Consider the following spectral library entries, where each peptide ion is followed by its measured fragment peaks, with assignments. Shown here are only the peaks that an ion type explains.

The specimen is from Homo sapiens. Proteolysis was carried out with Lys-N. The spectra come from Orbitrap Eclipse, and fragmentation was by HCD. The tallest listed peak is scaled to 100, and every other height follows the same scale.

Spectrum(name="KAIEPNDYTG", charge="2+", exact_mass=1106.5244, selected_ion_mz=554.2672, mz_values=[136.075, 159.076, 177.086, 200.139, 313.224, 327.128, 442.267, 490.192, 648.259, 653.358, 768.385, 931.445], intensity_values=[100, 7, 40, 7, 9, 16, 20, 7, 8, 11, 60, 23], ann=["Imm-Y", "y2-H2O", "y2", "b2", "b3", "internal PND", "b4", "internal PNDY", "y6-H2O", "b6", "b7", "b8"])
Estimated confidence: confident

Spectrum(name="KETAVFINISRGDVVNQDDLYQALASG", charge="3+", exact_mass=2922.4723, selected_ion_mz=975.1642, mz_values=[131.081, 136.075, 157.133, 159.076, 163.071, 185.128, 200.102, 216.097, 234.109, 240.135, 292.129, 473.159, 630.359, 716.379, 765.913, 815.445, 872.479, 936.493, 994.018, 1043.027, 1051.529, 1052.509, 1099.551, 1108.070, 1181.089, 1189.601, 1253.621, 1289.155, 1289.647, 1629.875], intensity_values=[5, 56, 5, 11, 10, 10, 8, 7, 10, 6, 21, 11, 8, 12, 43, 32, 13, 13, 14, 12, 97, 35, 12, 100, 10, 36, 14, 20, 42, 8], ann=["internal AS-CO", "Imm-Y", "internal AL-CO", "internal AS", "y2", "internal AL", "internal QA", "y3-H2O", "y3", "b2-H2O", "internal YQ", "internal NQDD", "b11 2+", "b13 2+", "b14 2+", "b15 2+", "b16 2+", "b17 2+", "b18 2+", "b19-NH3 2+", "b19 2+", "y10", "b20-NH3 2+", "b20 2+", "b21-NH3 2+", "b21 2+", "b22 2+", "b23 2+", "b23 2+ iso1", "b15"])
Estimated confidence: confident